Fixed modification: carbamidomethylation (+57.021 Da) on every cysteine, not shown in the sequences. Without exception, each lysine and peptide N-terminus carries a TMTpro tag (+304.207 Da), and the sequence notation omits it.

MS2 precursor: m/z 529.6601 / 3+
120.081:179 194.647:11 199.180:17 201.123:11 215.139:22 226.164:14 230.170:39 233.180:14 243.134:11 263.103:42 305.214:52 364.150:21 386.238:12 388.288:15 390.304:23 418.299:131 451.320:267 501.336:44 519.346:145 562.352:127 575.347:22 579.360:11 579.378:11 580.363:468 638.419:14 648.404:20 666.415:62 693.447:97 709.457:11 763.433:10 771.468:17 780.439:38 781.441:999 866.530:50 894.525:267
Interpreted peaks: 451.320 y1 | 226.164 y1++ | 580.363 y2 | 693.447 y3 | 418.299 b1 | 519.346 b2 | 666.415 b3 | 781.441 b4 | 894.525 b5 | 562.352 y2-H2O | 501.336 b2-H2O | 648.404 b3-H2O | 763.433 b4-H2O | 390.304 a1 | 638.419 a3 | 866.530 a5 | 215.139 int(IE-CO) | 243.134 int(IE) | 263.103 int(FD) | 364.150 int(TFD) | 120.081 imm. F | 305.214 intact tag
Likeliest peptide: LTFDLIEK
Estimated probability: 99%
Modified residues: only the fixed ones
Formula: C62[13C]14H125N11[15N]4O20
Calculated monoisotopic mass: 1585.9576 Da
Precursor error: +0.5 ppm
Source protein: Protein TANC2 (Tanc2, F1LTE0)
Position in protein: 659-666
Protein's organism: Rattus norvegicus
Measured neutral mass: 1585.958 Da
Residues the ladder does not order: none

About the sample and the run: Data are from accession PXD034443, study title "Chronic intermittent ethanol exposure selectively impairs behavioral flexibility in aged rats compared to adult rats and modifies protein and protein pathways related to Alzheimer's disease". Sample species: Rattus norvegicus. Conditions of this sample: material: hippocampus; time: young adult (8 weeks old at start); tmt mix: ethanol gavage and water gavage rats; fraction: 11. Digestion of the proteins employed trypsin. These spectra were measured on Q Exactive HF.